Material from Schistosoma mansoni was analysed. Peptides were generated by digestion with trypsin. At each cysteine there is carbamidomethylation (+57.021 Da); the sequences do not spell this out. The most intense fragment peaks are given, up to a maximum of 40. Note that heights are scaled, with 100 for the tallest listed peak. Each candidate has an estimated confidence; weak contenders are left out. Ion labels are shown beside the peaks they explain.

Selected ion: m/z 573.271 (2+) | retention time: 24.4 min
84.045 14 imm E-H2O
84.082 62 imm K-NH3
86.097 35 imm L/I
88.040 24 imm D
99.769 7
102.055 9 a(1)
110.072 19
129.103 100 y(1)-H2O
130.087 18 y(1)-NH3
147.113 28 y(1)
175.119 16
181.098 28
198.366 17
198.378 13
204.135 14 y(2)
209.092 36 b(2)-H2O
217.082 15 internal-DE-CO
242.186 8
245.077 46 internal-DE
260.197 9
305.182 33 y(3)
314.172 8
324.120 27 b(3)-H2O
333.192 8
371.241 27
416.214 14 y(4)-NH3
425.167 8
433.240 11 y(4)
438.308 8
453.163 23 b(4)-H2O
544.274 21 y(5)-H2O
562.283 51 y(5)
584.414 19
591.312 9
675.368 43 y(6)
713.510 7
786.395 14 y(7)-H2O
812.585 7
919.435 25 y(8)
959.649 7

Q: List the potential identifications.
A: EPDELEQTGK
How sure: secure

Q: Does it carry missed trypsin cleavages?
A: No.

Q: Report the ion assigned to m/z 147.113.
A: You are looking at y(1) at m/z 147.113, which corresponds to the last residue (K), charge 1+.

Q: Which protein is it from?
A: Rhodanese domain-containing protein (G4VPN9), residues 70 to 79; number of other genes with the same peptide: 1.

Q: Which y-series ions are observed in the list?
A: y1, y2, y3, y4, y5, y6 and y8.